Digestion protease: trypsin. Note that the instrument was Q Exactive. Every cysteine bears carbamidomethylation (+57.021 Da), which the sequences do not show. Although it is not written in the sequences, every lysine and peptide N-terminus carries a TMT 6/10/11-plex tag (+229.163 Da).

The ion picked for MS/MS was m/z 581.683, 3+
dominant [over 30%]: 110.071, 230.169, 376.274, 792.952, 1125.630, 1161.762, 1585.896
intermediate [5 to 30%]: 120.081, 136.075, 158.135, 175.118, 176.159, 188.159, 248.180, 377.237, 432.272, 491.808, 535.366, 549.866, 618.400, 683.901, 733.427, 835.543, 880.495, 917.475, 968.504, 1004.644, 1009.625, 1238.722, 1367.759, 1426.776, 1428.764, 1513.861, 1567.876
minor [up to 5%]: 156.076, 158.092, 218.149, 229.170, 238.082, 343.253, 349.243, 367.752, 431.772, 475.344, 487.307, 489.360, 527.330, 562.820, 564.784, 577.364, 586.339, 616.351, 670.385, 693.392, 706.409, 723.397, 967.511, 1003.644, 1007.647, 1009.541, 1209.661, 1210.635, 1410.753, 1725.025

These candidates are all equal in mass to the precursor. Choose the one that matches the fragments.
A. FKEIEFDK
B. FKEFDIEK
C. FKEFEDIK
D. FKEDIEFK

Which one? B, FKEFDIEK. Ion matches (b and y): 8 for A, 12 for B, 10 for C and 8 for D.

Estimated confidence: 99%
Peak annotations: 376.274 [y(1)]; 618.400 [y(3)]; 733.427 [y(4)]; 880.495 [y(5)]; 1009.541 [y(6)]; 683.901 [y(7) 2+]; 377.237 [b(1)]; 367.752 [b(2) 2+]; 432.272 [b(3) 2+]; 1125.630 [b(5)]; 1238.722 [b(6)]; 1367.759 [b(7)]; 487.307 [y(2)-H2O]; 349.243 [a(1)]; 835.543 [a(3)]; 120.081 [F immonium]; 230.169 [tag ion]